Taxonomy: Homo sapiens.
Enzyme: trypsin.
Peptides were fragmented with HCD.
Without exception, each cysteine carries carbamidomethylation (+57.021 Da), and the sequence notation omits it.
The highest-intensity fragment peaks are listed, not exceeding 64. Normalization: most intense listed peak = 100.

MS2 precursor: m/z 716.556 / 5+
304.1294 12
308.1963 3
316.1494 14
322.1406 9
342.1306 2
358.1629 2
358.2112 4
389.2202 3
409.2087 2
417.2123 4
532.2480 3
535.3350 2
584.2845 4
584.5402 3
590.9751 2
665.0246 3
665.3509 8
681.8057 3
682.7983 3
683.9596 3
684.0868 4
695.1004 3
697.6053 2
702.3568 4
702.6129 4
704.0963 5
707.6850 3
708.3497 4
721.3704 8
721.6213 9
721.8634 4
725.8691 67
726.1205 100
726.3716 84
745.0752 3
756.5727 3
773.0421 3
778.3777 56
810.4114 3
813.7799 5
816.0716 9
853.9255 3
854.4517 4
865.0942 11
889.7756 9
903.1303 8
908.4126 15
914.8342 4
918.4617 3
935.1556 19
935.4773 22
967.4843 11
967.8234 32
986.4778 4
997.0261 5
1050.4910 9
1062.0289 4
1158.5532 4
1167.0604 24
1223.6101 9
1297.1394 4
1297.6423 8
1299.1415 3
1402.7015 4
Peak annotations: y8 908.4126, y19 3+ 707.6850, y21 2+ 1167.0604, y21 3+ 778.3777, y22 2+ 1223.6101, y22 3+ 816.0716, y23 2+ 1297.1394, y23 3+ 865.0942, y26 3+ 967.4843, b3 322.1406, b9 986.4778, y21-NH3 2+ 1158.5532, b3-H2O 304.1294, b4-H2O 417.2123, int. PPL 308.1963, int. SLD 316.1494, int. DEP 342.1306, int. LDE 358.1629, int. PLF 358.2112, y26 3+ isotope 967.8234, y23 2+ isotope 1297.6423
Matches:
1) SFSLDEPPLFIPDNIATIRREGSDHSSSFESK, good
Mods: none | Intensity explained: 35% | Backbone bonds with an ion: 7 of 31 | From protein: PHD finger protein 3 (PHF3, Q92576) | Residues: 680-711 | Precursor neutral mass: 3577.744 Da | Residues the ladder does not order: S1-S3, L4-E6, P7-L9, P12-D13, N14-D24, H25-K32